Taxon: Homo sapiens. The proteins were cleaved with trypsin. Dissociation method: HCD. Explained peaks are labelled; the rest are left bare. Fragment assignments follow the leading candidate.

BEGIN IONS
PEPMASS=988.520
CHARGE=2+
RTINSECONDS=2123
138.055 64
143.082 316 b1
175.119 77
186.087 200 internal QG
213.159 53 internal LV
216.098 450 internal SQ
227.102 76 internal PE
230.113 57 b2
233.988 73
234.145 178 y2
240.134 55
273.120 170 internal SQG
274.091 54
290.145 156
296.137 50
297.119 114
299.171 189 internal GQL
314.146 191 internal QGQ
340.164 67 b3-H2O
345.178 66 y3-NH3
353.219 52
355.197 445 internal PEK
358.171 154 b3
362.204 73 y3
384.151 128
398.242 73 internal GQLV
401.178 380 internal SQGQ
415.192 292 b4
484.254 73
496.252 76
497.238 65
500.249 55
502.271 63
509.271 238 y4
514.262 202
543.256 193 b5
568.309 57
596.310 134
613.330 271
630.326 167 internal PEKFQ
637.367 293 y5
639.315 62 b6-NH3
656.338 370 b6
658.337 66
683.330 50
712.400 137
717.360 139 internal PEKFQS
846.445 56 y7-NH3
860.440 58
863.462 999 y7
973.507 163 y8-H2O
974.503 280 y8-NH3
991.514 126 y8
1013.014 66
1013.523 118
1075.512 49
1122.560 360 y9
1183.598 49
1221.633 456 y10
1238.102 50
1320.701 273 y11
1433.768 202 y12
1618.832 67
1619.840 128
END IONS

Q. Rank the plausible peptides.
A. [Carbamyl]-VSQGQLVVMQPEKFQSK (confidence 0.99)

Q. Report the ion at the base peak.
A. m/z 863.462, ion y7, the last 7 residues (PEKFQSK), charge 1+.

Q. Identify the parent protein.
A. Protein disulfide-isomerase A4 (PDIA4, P13667), residues 350 to 366.

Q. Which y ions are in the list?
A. y2, y3, y4, y5, y7, y8, y9, y10, y11 and y12.

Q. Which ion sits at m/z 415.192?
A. The signal at m/z 415.192 is annotated b4: the first 4 residues (VSQG), charge 1+.